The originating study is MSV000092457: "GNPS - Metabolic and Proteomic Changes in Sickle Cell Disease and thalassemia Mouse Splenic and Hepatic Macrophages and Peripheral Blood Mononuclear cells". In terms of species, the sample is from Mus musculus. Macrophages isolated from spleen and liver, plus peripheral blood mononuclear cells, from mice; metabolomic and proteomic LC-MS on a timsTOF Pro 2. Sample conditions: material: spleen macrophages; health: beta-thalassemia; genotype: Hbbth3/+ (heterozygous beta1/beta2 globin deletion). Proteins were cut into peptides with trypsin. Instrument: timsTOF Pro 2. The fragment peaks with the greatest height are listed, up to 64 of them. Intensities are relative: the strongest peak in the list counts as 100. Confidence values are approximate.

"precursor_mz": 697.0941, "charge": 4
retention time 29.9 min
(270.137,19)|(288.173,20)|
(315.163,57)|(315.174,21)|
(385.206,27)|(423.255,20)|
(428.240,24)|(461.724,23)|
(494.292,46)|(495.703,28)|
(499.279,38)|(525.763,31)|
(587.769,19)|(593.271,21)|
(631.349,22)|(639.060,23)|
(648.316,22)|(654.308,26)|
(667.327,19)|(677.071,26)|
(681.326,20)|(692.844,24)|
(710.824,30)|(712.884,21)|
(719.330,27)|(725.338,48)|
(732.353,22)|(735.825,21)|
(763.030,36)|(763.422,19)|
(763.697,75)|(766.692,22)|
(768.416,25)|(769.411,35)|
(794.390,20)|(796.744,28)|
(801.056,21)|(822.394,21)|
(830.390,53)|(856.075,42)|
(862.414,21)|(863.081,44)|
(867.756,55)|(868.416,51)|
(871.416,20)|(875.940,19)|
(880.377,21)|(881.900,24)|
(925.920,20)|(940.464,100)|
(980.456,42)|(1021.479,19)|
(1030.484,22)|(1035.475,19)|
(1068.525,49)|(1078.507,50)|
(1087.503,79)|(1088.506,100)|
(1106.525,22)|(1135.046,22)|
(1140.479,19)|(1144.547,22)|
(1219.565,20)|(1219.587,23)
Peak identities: y(8) at 940.464; y(18)²⁺ at 1087.503; internal LSN at 315.163; y(22)³⁺ at 867.756; y(14)²⁺ at 830.390; y(18)-H2O²⁺ at 1078.507; y(9) at 1068.525; y(18)³⁺ at 725.338; y(4) at 494.292; y(16)²⁺ at 980.456; b(5) at 499.279; y(19)³⁺ at 763.030; y(6) at 768.416; parent-NH3⁴⁺ at 692.844; y(5) at 631.349; y(11)²⁺ at 648.316; y(19)-H2O²⁺ at 1135.046; y(3) at 423.255; b(14)-NH3²⁺ at 794.390; y(17)-NH3²⁺ at 1021.479
Putative peptide: ALSNLIDVYHNYSNIQGN[+0.9840]HHALYK, good, 95%
Calculated monoisotopic mass: 2784.3620 Da
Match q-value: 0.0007
Protein: Protein S100-A8 (S100a8, P27005)
Taxon: Mus musculus
Observed mass: 2784.347 Da
Order not shown by the fragments: A1-L2, S3-L5, D7-V8, Y9-H10, N11-S13, N14-I15, G17-N18, L22-K24